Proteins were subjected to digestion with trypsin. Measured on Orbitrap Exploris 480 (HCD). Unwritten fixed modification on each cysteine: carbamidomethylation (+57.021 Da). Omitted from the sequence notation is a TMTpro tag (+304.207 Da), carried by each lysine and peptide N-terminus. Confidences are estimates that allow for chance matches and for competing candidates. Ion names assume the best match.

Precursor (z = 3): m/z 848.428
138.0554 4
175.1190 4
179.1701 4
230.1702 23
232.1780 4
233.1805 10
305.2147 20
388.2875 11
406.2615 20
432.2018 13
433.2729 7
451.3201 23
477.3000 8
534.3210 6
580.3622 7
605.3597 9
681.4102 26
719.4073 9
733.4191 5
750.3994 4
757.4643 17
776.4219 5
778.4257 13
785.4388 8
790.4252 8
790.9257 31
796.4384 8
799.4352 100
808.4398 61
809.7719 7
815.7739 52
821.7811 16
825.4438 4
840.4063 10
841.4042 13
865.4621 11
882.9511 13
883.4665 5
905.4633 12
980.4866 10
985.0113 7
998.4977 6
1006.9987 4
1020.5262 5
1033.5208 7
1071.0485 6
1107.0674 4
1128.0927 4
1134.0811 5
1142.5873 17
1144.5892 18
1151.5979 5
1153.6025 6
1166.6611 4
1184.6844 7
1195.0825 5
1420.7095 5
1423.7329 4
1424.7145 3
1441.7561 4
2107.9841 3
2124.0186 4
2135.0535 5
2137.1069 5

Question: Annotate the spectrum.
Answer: 305.21 -> cleaved tag, 406.26 -> b(1), 451.32 -> y(1), 477.30 -> b(2), 534.32 -> b(3), 580.36 -> y(2), 605.36 -> b(4), 681.41 -> y(3), 719.41 -> b(5), 733.42 -> b(9)++, 776.42 -> b(6), 778.43 -> y(4)-H2O, 790.93 -> b(10)++, 796.44 -> y(4), 815.77 -> precursor-H3PO4+++, 825.44 -> b(11)-H3PO4++, 865.46 -> y(5)-H3PO4, 882.95 -> b(12)-H3PO4++, 905.46 -> b(7), 980.49 -> y(6)-H3PO4, 985.01 -> y(13)-H3PO4++, 1020.53 -> y(14)-H3PO4++, 1033.52 -> b(8)

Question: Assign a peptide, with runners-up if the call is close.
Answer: {"TAGANGEQKDS[Phospho]DTEK": "firm"}

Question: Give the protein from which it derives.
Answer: Ankyrin repeat domain-containing protein 11 (ANKRD11, Q6UB99), residues 63 to 77.

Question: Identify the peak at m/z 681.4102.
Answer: The peak at m/z 681.4102 belongs to y(3), i.e. the last 3 residues (TEK), charge 1+.